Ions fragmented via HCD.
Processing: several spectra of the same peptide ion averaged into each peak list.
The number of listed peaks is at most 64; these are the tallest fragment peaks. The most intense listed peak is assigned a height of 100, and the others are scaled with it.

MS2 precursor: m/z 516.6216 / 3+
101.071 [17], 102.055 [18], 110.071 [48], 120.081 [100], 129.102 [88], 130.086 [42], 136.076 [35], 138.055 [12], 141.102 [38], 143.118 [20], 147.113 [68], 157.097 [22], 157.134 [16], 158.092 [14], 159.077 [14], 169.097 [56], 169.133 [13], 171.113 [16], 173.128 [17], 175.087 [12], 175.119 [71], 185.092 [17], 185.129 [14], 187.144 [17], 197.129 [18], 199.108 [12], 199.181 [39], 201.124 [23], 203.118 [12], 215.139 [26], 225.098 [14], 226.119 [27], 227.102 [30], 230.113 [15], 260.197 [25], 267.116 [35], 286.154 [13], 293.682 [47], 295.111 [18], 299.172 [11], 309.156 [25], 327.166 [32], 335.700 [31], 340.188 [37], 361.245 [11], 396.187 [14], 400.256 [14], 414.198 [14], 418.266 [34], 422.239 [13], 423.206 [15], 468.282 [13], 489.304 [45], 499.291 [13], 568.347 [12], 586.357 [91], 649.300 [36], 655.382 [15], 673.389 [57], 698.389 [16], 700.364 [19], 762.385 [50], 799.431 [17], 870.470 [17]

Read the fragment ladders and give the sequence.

Precursor m/z 516.6216, charge 3+, neutral mass 1546.843 Da.

In the y series, reading runs from the C-terminus and begins at water plus a proton (19.018):
y1 147.113: +128.095 = K
y2 260.197: +113.084 = L/I
y3 361.245: +101.048 = T
y4 418.266: +57.021 = G
y5 489.304: +71.038 = A
y6 586.357: +97.053 = P
y7 673.389: +87.032 = S
Mass difference, last y ion to MH+: 874.46 = an open gap

Beginning at a proton (1.007), read the b ions from the N-terminus:
b2 295.111: +294.104 = a gap that could be F + M(+15.99), or M + Y
b3 423.206: +128.095 = K
b5 649.300: +226.094 = a gap that could be E + P
b6 762.385: +113.085 = L/I

Between the cleavages of b 762.385 and y 673.389, by the precursor mass: 113.08 = L/I

Result: [294.104 Da]K[226.094 Da]LLSPAGTLK, incomplete where a mass is shown. I and L are not distinguished.

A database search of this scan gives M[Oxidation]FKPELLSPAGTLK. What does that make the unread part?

M[Oxidation]F accounts for the 294.104 gap (calc. 294.104).
PE accounts for the 226.094 gap (calc. 226.095).
Calculated mass 1546.843 Da; observed 1546.843 Da.

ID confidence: 0.99
Fragment assignments:
* 147.113 = y(1)
* 260.197 = y(2)
* 361.245 = y(3)
* 418.266 = y(4)
* 489.304 = y(5)
* 586.357 = y(6)
* 293.682 = y(6) 2+
* 673.389 = y(7)
* 295.111 = b(2)
* 423.206 = b(3)
* 649.300 = b(5)
* 762.385 = b(6)
* 129.102 = y(1)-H2O
* 130.086 = y(1)-NH3
* 400.256 = y(4)-H2O
* 201.124 = y(4)-NH3 2+
* 568.347 = y(6)-H2O
* 655.382 = y(7)-H2O
* 698.389 = b(6)-CH4SO
* 267.116 = a(2)
* 141.102 = internal PA-CO
* 157.097 = internal SP-CO
* 159.077 = internal GT
* 169.097 = internal PA
* 185.092 = internal SP
* 187.144 = internal TL-CO
* 197.129 = internal TL-H2O
* 199.108 = internal PE-CO
* 215.139 = internal TL
* 226.119 = internal PAG
* 227.102 = internal PE
* 230.113 = internal AGT
* 327.166 = internal PAGT
* 340.188 = internal PEL
* 468.282 = internal KPEL
* 102.055 = E immonium
* 120.081 = F immonium